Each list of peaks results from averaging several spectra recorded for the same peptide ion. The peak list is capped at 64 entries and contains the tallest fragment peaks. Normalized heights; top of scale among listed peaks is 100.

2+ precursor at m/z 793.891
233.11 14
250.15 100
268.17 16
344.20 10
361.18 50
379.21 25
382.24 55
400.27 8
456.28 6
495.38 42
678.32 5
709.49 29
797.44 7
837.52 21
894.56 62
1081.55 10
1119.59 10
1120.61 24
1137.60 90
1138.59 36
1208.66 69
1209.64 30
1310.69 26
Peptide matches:
#1 NYTAGGEGGATL[Label:13C(6)]INDK (0.90)
Mods: a heavy SILAC label on L12
Protein: dTDP-4-amino-4,6-dideoxygalactose transaminase (wecE, P27833)
Location: 182-197
Organism: Escherichia coli
Order taken from the database: N1-T3, G5-E7, G9-A10, T11-K16
Fragment matches: a2 = 250.15, y12 = 1137.60, y13 = 1208.66, y9 = 894.56, b3-H2O = 361.18, y12 M+1 = 1138.59, y13 M+1 = 1209.64, y6 = 709.49, b3 = 379.21, y12-NH3 = 1120.61, y8 = 837.52, b12-NH3 = 1081.55, y12-H2O = 1119.59

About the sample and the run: The analysed material came from Escherichia coli. Which fragmentation method? HCD. MS2 resolution: low (0.5 m/z tolerance).